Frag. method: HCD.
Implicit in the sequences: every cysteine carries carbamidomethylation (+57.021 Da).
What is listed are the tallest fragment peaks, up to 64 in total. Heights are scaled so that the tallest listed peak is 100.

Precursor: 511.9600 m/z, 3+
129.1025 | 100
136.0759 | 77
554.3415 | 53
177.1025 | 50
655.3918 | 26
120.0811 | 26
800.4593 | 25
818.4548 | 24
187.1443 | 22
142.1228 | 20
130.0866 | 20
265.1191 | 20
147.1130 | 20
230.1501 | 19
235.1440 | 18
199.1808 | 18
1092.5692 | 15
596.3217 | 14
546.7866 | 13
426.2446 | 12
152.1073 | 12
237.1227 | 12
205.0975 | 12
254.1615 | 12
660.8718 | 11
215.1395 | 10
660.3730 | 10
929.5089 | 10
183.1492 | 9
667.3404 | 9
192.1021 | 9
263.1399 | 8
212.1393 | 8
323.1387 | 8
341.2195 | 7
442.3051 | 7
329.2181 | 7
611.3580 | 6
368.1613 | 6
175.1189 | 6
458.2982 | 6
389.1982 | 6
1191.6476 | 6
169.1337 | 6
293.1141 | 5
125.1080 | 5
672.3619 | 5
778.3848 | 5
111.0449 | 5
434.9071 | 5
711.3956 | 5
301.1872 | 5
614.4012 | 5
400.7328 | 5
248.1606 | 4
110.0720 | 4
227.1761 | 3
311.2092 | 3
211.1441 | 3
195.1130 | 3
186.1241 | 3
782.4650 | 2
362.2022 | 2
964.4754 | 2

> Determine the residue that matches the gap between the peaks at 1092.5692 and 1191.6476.
Gap 99.0784: valine (V), residue mass 99.0684.

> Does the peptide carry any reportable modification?
No, none to report.

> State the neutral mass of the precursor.
The neutral mass is 1532.858 Da, from (m/z − 1.00728) × 3.

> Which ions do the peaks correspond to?
- 147.1130: y1
- 248.1606: y2
- 458.2982: y4
- 614.4012: y5
- 800.4593: y7
- 400.7328: y7++
- 929.5089: y8
- 1092.5692: y9
- 546.7866: y9++
- 1191.6476: y10
- 596.3217: y10++
- 660.3730: y11++
- 215.1395: b2
- 442.3051: b4
- 129.1025: y1-H2O
- 130.0866: y1-NH3
- 230.1501: y2-H2O
- 782.4650: y7-H2O
- 187.1443: a2
- 136.0759: Imm-Y
- 660.8718: y11++ isotope

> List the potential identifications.
TIKVYEGERPLTK, probability 99%

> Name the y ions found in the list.
y1, y2, y4, y5, y7, y8, y9, y10 and y11.

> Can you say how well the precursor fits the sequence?
From the calculated m/z, 511.9594, an error of +1.3 ppm follows.

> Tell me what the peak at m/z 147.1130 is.
That's y1 at m/z 147.1130, in other words the last residue (K), charge 1+.

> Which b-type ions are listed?
b2 and b4.